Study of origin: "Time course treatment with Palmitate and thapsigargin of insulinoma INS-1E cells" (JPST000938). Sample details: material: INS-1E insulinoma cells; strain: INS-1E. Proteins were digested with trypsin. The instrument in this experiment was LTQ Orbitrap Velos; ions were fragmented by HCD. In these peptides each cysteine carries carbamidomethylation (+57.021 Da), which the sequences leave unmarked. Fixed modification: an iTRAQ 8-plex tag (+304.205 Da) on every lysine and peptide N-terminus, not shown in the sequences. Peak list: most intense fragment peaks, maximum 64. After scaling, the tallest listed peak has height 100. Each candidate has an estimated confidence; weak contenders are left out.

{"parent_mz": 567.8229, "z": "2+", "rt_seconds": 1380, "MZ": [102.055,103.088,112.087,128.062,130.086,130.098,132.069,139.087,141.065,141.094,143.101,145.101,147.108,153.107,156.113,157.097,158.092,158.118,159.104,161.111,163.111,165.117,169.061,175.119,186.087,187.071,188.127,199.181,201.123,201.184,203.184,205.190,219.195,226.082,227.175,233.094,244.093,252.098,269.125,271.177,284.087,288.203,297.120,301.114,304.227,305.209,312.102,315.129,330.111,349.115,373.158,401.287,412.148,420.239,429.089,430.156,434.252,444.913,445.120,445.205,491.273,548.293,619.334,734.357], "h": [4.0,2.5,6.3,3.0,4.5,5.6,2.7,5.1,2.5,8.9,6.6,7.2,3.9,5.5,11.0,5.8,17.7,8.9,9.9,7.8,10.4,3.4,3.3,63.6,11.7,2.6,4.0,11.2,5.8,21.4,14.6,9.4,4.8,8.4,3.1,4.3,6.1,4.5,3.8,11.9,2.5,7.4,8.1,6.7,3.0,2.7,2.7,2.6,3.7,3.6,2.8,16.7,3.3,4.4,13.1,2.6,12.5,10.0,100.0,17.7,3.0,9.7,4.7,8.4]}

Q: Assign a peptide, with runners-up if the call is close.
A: ENADIIR, probability 0.99

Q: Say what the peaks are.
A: {"175.119": "y1 +R", "288.203": "y2 +I", "401.287": "y3 +I", "434.252": "b1 +E", "548.293": "b2 +N", "619.334": "b3 +A", "734.357": "b4 +D", "158.092": "y1-NH3", "271.177": "y2-NH3", "301.114": "internal NAD", "102.055": "Imm-E", "112.087": "Imm-R-NH3", "305.209": "intact tag"}

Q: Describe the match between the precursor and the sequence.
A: The calculated m/z equals 567.8246; accordingly, the error equals -3.1 ppm.